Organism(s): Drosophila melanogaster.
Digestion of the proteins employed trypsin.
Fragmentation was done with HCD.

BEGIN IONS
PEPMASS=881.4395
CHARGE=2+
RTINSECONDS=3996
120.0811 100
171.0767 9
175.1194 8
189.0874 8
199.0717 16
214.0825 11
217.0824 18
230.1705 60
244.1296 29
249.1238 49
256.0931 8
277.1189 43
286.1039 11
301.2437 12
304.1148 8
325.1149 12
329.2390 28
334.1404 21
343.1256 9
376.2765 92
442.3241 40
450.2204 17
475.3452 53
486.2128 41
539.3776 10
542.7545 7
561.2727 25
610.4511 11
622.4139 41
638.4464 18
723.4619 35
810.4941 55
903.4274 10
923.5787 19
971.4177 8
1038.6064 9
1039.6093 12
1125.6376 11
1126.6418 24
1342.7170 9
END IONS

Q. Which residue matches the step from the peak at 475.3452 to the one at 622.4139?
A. The match is phenylalanine (F): gap 147.0687, residue mass 147.0684.

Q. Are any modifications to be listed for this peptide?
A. Yes. Modification(s): a TMT 6/10/11-plex tag on K14.

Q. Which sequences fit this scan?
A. FEGSSESDLSTFVK[+229.1629]
Posterior probability: 0.99
Competing matches: none

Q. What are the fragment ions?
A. 120.0811 = immonium F; 171.0767 = int ST-H2O; 189.0874 = int ST; 199.0717 = int SE-H2O; 217.0824 = int SE; 230.1705 = intact tag; 249.1238 = a2; 277.1189 = b2; 286.1039 = int SSE-H2O; 304.1148 = int SSE; 334.1404 = b3; 376.2765 = y1; 475.3452 = y2; 622.4139 = y3; 723.4619 = y4; 810.4941 = y5; 923.5787 = y6; 1038.6064 = y7; 1125.6376 = y8